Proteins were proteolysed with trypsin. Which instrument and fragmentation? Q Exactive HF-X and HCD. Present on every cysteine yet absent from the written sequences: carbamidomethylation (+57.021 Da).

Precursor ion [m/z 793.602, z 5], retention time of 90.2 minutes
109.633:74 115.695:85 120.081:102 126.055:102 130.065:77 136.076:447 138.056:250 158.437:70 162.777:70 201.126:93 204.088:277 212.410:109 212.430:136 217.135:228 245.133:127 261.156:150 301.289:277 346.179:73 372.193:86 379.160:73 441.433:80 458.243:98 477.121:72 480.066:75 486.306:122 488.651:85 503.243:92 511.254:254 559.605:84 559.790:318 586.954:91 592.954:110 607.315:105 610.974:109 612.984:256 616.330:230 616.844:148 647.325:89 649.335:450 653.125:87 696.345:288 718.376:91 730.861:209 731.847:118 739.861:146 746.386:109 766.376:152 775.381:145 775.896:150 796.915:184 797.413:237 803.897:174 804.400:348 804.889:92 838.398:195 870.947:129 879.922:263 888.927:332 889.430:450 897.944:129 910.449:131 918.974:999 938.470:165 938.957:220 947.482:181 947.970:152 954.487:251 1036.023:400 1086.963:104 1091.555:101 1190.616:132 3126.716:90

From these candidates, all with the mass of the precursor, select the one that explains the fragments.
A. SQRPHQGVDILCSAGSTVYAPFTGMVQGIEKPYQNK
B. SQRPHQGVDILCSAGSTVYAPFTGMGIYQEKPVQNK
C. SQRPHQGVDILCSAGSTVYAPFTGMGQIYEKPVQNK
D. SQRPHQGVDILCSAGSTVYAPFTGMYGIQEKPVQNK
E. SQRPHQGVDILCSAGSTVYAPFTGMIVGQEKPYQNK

(E)
b and y ion matches: 18 for A, 17 for B, 17 for C, 17 for D and 20 for E.

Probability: 0.99
Fragment matches: immonium F = 120.081 | immonium Y = 136.076 | int MI-CO = 217.135 | int MI = 245.133 | y2 = 261.156 | int PFT = 346.179 | b3 = 372.193 | b9++ = 503.243 | b10++ = 559.790 | y16+++ = 612.984 | b11++ = 616.330 | int PFTGMI = 647.325 | y5 = 649.335 | b12++ = 696.345 | b13-H2O++ = 730.861 | b13++ = 739.861 | y13++ = 746.386 | b14-H2O++ = 766.376 | b14++ = 775.381 | y14++ = 796.915 | y14++ M+1 = 797.413 | b15++ = 803.897 | b16-H2O++ = 838.398 | b17-H2O++ = 888.927 | y7-NH3 = 889.430 | b17++ = 897.944 | y16-NH3++ = 910.449 | y16++ = 918.974 | b18-H2O++ = 938.470 | b18-NH3++ = 938.957 | b18++ = 947.482 | y17++ = 954.487 | y18++ = 1036.023 | y9 = 1091.555 | y10 = 1190.616